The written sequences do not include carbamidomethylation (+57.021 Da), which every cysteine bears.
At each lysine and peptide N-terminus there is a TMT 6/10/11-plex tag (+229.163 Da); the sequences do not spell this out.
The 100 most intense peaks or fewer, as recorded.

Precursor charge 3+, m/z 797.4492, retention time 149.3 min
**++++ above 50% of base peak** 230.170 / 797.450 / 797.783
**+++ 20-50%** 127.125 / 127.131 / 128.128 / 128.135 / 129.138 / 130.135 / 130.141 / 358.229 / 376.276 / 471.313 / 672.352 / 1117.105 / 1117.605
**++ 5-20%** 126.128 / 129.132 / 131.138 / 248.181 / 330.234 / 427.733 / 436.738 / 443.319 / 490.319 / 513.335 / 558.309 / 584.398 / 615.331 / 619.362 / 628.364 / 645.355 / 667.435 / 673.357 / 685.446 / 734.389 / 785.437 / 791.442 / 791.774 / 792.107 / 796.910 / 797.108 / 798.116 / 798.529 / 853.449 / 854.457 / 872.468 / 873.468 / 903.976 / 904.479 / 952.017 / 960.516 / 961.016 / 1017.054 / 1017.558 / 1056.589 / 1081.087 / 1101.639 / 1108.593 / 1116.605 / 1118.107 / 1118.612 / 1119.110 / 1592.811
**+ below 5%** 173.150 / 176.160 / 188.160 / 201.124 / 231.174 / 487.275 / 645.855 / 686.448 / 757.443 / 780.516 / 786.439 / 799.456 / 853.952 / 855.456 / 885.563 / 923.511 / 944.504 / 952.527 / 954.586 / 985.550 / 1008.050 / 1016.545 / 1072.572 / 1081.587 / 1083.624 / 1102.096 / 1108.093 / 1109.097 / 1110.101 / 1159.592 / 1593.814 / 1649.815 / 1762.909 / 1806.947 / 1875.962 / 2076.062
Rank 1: QLLTLSSELSQARDENK
Reliability: 99%
Chemical formula: C96[13C]8H178N26[15N]2O35; Calculated mass: 2389.3218 Da; Backbone bonds with an ion: 11 of 16; Protein's organism: Homo sapiens; Neutral mass: 2389.326 Da; Stretches of unproven order: S7-E8, L9-R13
Ion assignments: 376.276 y(1), 490.319 y(2), 619.362 y(3), 734.389 y(4), 645.355 y(9)²⁺, 1592.811 y(12), 853.449 y(13)²⁺, 1806.947 y(14), 903.976 y(14)²⁺, 960.516 y(15)²⁺, 1017.054 y(16)²⁺, 358.229 b(1), 471.313 b(2), 584.398 b(3), 685.446 b(4), 885.563 b(6), 1101.639 b(8), 944.504 y(6)-NH3, 1159.592 y(8)-NH3, 667.435 b(4)-H2O, 780.516 b(5)-H2O, 954.586 b(7)-H2O, 1083.624 b(8)-H2O, 330.234 a(1), 443.319 a(2), 791.442 p-H2O³⁺, 797.450 p³⁺, 201.124 internal LS, 230.170 tag ion, 126.128 reporter, 127.125 reporter, 127.131 reporter, 128.128 reporter, 128.135 reporter, 129.132 reporter, 129.138 reporter, 130.135 reporter, 130.141 reporter, 131.138 reporter, 231.174 tag ion 13C, 645.855 y(9)²⁺ 13C, 686.448 b(4) 13C, 791.774 p-H2O³⁺ 13C, 792.107 p-H2O³⁺ 13C2, 797.783 p³⁺ 13C, 798.116 p³⁺ 13C2, 853.952 y(13)²⁺ 13C, 904.479 y(14)²⁺ 13C, 961.016 y(15)²⁺ 13C, 1017.558 y(16)²⁺ 13C, 1593.814 y(12) 13C

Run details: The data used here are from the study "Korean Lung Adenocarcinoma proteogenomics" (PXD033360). The sample analysed here came from Homo sapiens. Conditions of this sample: material: lung tissue; clinical group: never-smoker lung adenocarcinoma without EGFR or ALK alteration; extract: tryptic peptides, high-pH reversed-phase fraction, global proteome; fraction: 10. Protein cleavage by trypsin. Fragmentation was carried out by HCD, with Q Exactive as the instrument.